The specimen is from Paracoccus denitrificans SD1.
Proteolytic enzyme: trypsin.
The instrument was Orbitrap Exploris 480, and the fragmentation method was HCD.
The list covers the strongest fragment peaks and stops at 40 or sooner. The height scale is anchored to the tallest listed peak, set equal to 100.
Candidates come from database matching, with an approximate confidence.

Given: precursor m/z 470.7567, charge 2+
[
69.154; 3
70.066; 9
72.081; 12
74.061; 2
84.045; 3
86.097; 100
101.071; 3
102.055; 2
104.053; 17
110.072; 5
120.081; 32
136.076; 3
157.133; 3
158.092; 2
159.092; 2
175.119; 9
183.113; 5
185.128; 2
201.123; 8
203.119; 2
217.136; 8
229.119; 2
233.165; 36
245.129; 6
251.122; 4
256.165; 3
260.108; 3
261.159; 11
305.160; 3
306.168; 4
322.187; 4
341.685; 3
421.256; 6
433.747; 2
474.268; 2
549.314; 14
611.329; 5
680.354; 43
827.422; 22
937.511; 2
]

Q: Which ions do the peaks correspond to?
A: 175.12 y1 +R, 322.19 y2 +F, 421.26 y3 +V, 549.31 y4 +Q, 680.35 y5 +M, 827.42 y6 +F, 261.16 b2 +IF, 158.09 y1-NH3, 305.16 y2-NH3, 233.17 a2, 260.11 internal MQ, 72.08 V immonium, 84.05 Q-NH3 immonium, 86.10 L/I immonium, 101.07 Q immonium, 104.05 M immonium, 120.08 F immonium

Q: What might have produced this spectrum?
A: IFMQVFR
Match probability: 0.99

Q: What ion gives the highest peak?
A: The ion L/I immonium gives the peak at m/z 86.097; it corresponds to the immonium ion of leucine or isoleucine.